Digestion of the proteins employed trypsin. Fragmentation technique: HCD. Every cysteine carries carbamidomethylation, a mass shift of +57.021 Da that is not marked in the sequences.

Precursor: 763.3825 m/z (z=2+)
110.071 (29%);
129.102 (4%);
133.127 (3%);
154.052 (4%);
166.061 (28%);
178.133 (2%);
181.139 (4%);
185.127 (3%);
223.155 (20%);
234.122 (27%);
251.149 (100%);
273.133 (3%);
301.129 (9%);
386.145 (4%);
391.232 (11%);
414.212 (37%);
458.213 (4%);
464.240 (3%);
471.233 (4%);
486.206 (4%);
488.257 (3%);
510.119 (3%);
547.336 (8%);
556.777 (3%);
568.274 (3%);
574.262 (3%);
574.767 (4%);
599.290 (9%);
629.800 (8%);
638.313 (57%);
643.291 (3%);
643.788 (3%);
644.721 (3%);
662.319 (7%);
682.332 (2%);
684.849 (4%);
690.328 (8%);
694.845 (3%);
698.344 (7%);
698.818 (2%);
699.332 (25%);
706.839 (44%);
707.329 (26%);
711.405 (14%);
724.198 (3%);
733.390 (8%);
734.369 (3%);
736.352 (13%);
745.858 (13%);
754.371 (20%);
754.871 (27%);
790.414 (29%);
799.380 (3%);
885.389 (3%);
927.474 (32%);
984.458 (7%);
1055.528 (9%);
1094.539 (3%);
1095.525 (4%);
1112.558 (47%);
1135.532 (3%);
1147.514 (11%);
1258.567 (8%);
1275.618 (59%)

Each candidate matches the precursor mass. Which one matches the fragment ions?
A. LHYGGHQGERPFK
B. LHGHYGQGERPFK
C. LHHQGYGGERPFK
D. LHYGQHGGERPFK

Final answer: D, LHYGQHGGERPFK. Count of matched b and y ions: 15 for A, 10 for B, 12 for C and 20 for D.

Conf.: very high
Fragment annotation:
m/z 251.149: b2+
m/z 1275.618: y11+
m/z 638.313: y11++
m/z 1112.558: y10+
m/z 706.839: y12++
m/z 414.212: b3+
m/z 927.474: y8+
m/z 790.414: y7+
m/z 110.071: Imm-H
m/z 754.871: parent-NH3++
m/z 223.155: a2+
m/z 754.371: parent-H2O++
m/z 736.352: b6+
m/z 391.232: y3+
m/z 599.290: b5+
m/z 1055.528: y9+
m/z 301.129: int. HY
m/z 690.328: b12++
m/z 733.390: y6+
m/z 629.800: y11-NH3++
m/z 547.336: y4+
m/z 129.102: y1-H2O+
m/z 471.233: b4+
m/z 486.206: int. HYGQ
m/z 1095.525: y10-NH3+
m/z 1135.532: b10+
m/z 273.133: int. HY-CO
m/z 568.274: b10++
m/z 464.240: y8++
m/z 1094.539: y10-H2O+
m/z 556.777: y10++